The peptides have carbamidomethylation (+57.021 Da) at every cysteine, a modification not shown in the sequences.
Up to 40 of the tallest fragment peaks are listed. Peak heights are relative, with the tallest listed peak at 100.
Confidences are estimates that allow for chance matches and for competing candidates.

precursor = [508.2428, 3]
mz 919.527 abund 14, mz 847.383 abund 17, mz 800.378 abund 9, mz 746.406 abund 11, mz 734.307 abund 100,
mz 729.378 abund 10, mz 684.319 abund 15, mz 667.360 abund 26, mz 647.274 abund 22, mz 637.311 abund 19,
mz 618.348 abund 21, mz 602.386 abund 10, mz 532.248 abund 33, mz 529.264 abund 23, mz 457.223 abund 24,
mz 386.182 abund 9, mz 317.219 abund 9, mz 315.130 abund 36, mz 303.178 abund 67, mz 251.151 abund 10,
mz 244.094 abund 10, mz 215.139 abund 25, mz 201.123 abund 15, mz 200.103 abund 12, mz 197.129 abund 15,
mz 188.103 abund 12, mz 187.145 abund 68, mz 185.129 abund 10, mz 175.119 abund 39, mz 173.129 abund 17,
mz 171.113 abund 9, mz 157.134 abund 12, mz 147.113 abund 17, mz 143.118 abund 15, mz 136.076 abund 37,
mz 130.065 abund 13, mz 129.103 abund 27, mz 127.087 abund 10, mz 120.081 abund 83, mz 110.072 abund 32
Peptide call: TIAQDFLSDNDQR
Estimated probability: 0.99
Mods: none | Formula: C63H99N19O25 | Precursor mass error: +0.4 ppm | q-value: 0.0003 | Organism: Enterobacter cloacae | Observed mass: 1521.707 Da
Peak labels: 175.119 (y1), 303.178 (y2), 532.248 (y4), 647.274 (y5), 734.307 (y6), 847.383 (y7), 215.139 (b2), 529.264 (b5), 197.129 (b2-H2O), 187.145 (a2), 157.134 (internal IA-CO), 173.129 (internal LS-CO), 185.129 (internal IA), 200.103 (internal AQ), 201.123 (internal LS), 244.094 (internal QD), 315.130 (internal AQD), 120.081 (imm(F))

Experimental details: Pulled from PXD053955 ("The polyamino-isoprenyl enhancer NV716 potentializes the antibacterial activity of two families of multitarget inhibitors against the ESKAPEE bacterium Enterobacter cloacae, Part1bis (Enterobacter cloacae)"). Taxon: Enterobacter cloacae. Sample conditions: strain: ATCC 23355; material: cell lysate; extract: streptavidin enrichment of click-labelled proteins. The protein sample was treated with trypsin for digestion. The data come from Q Exactive Plus. Fragment m/z values are singly charged equivalents where a charge could be assigned, and as recorded otherwise.